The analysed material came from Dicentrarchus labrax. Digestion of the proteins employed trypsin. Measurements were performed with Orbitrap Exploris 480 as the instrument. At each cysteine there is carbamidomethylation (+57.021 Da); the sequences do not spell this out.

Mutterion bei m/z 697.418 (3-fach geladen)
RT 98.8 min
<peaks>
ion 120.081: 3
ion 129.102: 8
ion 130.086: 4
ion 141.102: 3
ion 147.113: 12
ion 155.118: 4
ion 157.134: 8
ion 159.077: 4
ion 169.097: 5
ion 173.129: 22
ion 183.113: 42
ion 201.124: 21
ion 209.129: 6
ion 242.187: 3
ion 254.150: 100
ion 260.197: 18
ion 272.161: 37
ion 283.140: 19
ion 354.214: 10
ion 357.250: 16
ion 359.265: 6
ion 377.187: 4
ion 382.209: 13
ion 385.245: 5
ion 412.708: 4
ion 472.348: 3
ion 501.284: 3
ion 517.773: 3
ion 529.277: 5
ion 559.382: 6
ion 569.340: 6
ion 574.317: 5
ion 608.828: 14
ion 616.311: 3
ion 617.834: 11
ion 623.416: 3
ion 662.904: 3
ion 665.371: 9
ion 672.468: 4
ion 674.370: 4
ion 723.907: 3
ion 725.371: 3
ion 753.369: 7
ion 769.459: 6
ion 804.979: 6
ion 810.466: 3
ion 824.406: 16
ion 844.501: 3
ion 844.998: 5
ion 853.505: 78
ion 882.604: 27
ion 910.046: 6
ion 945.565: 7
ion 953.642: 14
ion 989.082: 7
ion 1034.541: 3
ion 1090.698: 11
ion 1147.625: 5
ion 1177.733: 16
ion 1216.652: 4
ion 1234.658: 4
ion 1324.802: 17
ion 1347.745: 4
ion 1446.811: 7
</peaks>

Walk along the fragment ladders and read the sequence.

With m/z 697.418 and charge 3+, the precursor has a neutral mass of 2089.232 Da.

y series, reading in from the C-terminus, initial value water plus a proton (19.018):
y1 147.113: +128.095 = K
y2 260.197: +113.084 = L/I
y3 359.265: +99.068 = V
y4 472.348: +113.083 = L/I
y5 559.382: +87.034 = S
y6 672.468: +113.086 = L/I
y8 882.604: +210.136 = possibly L/I + P (order not shown)
y9 953.642: +71.038 = A
y10 1090.698: +137.056 = H
y11 1177.733: +87.035 = S
y12 1324.802: +147.069 = F
Gap between the last y ion and the whole peptide (MH+): 765.44 = an open gap

From a start of one proton (1.007), the b ions read from the N-terminal end:
b2 201.124: +200.117 = possibly L/I + S, or T + V (order not shown)
b3 272.161: +71.037 = A
b4 385.245: +113.084 = L/I

Between the cleavages of b 385.245 and y 1324.802, by the precursor mass: 381.20 = an open gap

These steps get as far as [200.117]AL[381.20]FSHA[210.136]LSLVLK, leaving the gaps open. Leu and Ile weigh the same, so both are written L.

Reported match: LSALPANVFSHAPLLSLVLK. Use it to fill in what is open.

- LS: calculated 200.116, observed 200.117
- PANV: calculated 381.201, observed 381.20
- PL: calculated 210.137, observed 210.136
Calculated mass 2089.230 Da; observed 2089.232 Da.

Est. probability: 99%
Labelled peaks: imm F at 120.08 | y1-H2O at 129.10 | y1-NH3 at 130.09 | int(PA-CO) at 141.10 | y1 at 147.11 | int(SA) at 159.08 | int(PA) at 169.10 | a2 at 173.13 | b2-H2O at 183.11 | b2 at 201.12 | y2-H2O at 242.19 | b3-H2O at 254.15 | y2 at 260.20 | b3 at 272.16 | int(PAN) at 283.14 | a4 at 357.25 | y3 at 359.27 | int(PANV) at 382.21 | b4 at 385.25 | y4 at 472.35 | int(PANVF) at 529.28 | y5 at 559.38 | int(PANVFS) at 616.31 | int(PLLSLV) at 623.42 | y12++ at 662.90 | y6 at 672.47 | y14++ at 769.46 | y15++ at 804.98 | y16-H2O++ at 844.50 | y16-NH3++ at 845.00 | y16++ at 853.51 | y8 at 882.60 | y17++ at 910.05 | y18++ at 945.57 | y9 at 953.64 | y19++ at 989.08 | y10 at 1090.70 | y11 at 1177.73 | y12 at 1324.80